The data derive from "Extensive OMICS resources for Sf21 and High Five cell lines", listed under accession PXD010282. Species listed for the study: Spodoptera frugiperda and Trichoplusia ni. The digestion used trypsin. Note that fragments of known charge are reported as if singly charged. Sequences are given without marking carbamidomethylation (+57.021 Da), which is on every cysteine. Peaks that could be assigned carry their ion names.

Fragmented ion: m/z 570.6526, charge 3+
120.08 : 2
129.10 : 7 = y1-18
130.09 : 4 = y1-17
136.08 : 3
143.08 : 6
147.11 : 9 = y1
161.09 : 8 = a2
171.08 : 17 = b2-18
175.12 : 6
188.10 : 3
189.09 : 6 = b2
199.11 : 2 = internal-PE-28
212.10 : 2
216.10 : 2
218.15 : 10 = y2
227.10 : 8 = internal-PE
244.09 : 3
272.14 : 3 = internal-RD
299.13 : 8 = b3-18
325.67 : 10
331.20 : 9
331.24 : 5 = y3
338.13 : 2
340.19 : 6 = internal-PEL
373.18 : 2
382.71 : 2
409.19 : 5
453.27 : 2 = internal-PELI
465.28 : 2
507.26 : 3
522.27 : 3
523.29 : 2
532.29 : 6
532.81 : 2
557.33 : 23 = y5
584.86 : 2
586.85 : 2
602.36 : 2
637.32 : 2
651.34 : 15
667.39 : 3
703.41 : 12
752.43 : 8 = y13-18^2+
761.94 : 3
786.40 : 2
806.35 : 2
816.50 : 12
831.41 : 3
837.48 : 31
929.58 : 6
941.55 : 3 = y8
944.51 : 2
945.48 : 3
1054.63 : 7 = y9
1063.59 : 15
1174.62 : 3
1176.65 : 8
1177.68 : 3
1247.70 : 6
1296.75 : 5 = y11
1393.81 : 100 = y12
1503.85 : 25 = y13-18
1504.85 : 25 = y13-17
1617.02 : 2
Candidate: STQPELIIRDPEIAK
Posterior probability: 0.99
Mods: none | Formula: C75H128N20O25 | Calculated mass: 1708.9359 Da | Bond coverage: 9 of 14 | Protein: unspecific monooxygenase (LOC113500158, A0A7E5W7Q5) | Location: 74-88 | Order not fixed by the main ion series: S1-T2, E5-L6, I8-D10, P11-E12